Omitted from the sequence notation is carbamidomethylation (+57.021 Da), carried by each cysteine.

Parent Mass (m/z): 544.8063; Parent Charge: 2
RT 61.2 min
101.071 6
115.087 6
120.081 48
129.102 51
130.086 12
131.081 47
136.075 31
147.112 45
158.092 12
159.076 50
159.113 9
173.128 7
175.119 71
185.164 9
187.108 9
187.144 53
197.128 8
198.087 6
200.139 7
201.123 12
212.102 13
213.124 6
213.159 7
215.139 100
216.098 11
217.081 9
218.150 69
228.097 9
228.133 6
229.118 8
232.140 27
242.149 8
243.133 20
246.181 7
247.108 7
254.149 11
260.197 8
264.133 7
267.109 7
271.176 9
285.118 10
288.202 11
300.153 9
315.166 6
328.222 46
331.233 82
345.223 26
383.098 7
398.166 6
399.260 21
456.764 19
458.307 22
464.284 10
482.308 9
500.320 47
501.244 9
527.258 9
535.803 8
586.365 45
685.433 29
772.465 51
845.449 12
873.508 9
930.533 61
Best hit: SAGTSVQIVAR (moderate, 75%)
Precursor neutral mass: 1087.598 Da
Labelled peaks: 175.119 y1+; 930.533 y9+; 772.465 y7+; 159.076 b2+; 131.081 a2+; 586.365 y5+; 685.433 y6+; 345.223 y3+; 458.307 y4+; 456.764 y9-H2O++; 158.092 y1-NH3+; 216.098 b3+; 873.508 y8+; 535.803 precursor-H2O++; 101.071 immonium Q; 198.087 b3-H2O+; 315.166 int. SVQ

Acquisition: Proteolysis: trypsin. Instrument | Q Exactive HF.